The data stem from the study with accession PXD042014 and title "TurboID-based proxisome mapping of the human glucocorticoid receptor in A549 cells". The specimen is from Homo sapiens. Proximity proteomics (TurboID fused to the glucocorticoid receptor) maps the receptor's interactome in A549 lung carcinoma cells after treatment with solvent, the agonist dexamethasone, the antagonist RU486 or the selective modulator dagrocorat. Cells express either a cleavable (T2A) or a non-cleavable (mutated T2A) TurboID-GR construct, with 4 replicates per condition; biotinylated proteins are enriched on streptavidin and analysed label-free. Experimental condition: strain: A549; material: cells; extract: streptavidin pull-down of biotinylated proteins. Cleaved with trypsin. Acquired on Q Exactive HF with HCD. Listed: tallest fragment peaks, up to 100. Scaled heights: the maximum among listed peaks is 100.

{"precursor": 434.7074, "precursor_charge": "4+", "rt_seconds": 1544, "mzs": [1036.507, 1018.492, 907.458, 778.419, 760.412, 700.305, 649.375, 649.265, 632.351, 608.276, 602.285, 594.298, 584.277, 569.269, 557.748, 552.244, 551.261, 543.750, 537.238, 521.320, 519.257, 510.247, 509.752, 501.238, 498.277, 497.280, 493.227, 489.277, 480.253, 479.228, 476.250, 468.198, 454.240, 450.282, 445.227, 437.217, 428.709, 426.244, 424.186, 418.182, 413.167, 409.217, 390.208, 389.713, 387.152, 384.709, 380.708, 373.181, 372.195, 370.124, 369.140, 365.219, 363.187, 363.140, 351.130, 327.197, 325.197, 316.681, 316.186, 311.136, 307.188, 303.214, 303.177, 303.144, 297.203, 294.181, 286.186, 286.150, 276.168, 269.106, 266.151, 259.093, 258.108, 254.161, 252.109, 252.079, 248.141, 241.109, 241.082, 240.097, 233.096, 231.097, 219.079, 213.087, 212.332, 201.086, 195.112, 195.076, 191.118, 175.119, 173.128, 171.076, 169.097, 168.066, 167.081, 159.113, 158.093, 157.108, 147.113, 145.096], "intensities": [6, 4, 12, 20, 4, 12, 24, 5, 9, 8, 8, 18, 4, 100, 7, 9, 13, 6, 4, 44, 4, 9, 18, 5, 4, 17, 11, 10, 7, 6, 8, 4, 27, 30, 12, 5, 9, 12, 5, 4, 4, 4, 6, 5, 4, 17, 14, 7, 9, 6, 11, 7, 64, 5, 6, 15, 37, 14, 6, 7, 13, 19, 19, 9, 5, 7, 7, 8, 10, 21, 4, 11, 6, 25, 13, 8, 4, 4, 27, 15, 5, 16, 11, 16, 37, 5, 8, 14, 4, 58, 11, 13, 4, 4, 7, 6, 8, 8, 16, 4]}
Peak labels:
175.119  y1
303.214  y2
450.282  y3
521.320  y4
649.375  y5
778.419  y6
389.713  y6++
907.458  y7
1036.507  y8
584.277  y9++
254.161  b2
325.197  b3
454.240  b4
569.269  b5
700.305  b6
157.108  y1-H2O
158.093  y1-NH3
286.186  y2-NH3
632.351  y5-NH3
316.681  y5-NH3++
760.412  y6-H2O
380.708  y6-H2O++
445.227  y7-H2O++
1018.492  y8-H2O
509.752  y8-H2O++
510.247  y8-NH3++
307.188  b3-H2O
437.217  b4-NH3
551.261  b5-H2O
552.244  b5-NH3
297.203  a3
426.244  a4
169.097  internal PA
201.086  internal AE
231.097  internal EE-CO
240.097  internal EQ-H2O
241.082  internal EE-H2O
258.108  internal EQ
259.093  internal EE
276.168  internal FK
369.140  internal EEQ-H2O
387.152  internal EEQ
413.167  internal PAED
Best hit: RPAEDMEEEQAFKR (99%)
Molecular formula: C72H114N22O26S | Calculated monoisotopic mass: 1734.7995 Da | Precursor mass error: +0.6 ppm | Matched intensity: 56% | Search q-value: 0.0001 | Neutral mass: 1734.800 Da